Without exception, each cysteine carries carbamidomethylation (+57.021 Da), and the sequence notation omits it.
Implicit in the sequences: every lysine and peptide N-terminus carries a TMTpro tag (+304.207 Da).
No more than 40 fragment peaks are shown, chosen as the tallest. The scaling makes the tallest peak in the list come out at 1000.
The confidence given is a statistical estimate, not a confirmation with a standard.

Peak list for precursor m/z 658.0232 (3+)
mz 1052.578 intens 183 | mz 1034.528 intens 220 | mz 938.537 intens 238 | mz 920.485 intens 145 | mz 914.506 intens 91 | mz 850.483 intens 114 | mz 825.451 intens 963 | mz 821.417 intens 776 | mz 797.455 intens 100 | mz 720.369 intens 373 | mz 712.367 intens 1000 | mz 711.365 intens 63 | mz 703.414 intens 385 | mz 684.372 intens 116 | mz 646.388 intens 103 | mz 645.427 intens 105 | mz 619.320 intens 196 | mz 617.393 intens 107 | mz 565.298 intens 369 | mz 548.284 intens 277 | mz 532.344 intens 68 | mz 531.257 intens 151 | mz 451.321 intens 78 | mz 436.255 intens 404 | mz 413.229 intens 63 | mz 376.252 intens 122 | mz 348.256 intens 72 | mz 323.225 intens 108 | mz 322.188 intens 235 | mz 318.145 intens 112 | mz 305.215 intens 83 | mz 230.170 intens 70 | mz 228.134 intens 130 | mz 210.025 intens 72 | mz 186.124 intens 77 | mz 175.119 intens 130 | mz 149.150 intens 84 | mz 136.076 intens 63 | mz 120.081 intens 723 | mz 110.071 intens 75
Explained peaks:
y_1 175.119
y_2 322.188
y_4 548.284
y_5 619.320
y_6 720.369
y_7 821.417
y_8 920.485
y_9 1034.528
b_1 436.255
b_2 565.298
b_3 712.367
b_4 825.451
b_5 938.537
b_6 1052.578
y_4-NH3 531.257
a_3 684.372
a_4 797.455
LN internal 228.134
imm(F) 120.081
intact tag 305.215
Peptide call: MEFLLNVTTAPEFR
Posterior probability: 0.99
Elemental formula: C84[13C]7H143N19[15N]2O25S
Theoretical neutral mass: 1971.0460 Da
Precursor mass error: +0.9 ppm
Protein: Cytochrome b-c1 complex subunit 2, mitochondrial (Uqcrc2, Q9DB77)
Position in protein: 134-147
Organism: Mus musculus
Order not shown by the fragments: P11-E12

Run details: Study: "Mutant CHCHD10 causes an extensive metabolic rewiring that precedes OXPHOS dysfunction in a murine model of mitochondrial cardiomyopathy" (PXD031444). The sample under study is from Mus musculus. Recorded for this sample: material: heart. Digestion was done with trypsin. Note that the data were acquired on Orbitrap Fusion Lumos with HCD fragmentation.